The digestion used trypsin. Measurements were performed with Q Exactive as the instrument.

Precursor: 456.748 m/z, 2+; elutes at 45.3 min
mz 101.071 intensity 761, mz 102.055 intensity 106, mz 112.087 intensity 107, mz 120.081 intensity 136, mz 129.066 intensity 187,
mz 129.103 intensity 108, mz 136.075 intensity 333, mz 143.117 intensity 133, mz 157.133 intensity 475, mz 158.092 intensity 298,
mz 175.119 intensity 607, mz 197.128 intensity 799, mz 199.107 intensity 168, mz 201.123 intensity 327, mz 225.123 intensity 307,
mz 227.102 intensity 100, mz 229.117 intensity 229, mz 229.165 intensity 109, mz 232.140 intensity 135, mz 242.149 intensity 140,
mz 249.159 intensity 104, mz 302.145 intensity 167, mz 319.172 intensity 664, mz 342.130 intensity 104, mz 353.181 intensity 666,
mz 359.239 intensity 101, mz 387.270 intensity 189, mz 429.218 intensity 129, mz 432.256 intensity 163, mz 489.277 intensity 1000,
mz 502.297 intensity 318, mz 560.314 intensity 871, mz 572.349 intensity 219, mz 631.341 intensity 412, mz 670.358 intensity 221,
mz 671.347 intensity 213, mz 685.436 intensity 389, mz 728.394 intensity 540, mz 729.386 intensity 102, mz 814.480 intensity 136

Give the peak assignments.
y1 175.119
y2 232.140
y3 319.172
y4 432.256
y5 489.277
y6 560.314
b2 225.123
b3 353.181
y1-NH3 158.092
y3-NH3 302.145
y7-H2O 670.358
y7-NH3 671.347
a2 197.128
int(AG) 129.066
int(LS) 201.123
int(IQ) 242.149
immonium Q 101.071
immonium R-NH3 112.087

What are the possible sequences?
(-17.03)-QIQAGLSGR, probability 99%
Probably co-isolated: VEINVAIR/2 at m/z 457.28, with b2 229.117, y3 359.239, y5 572.349, y6 685.436, y7 814.480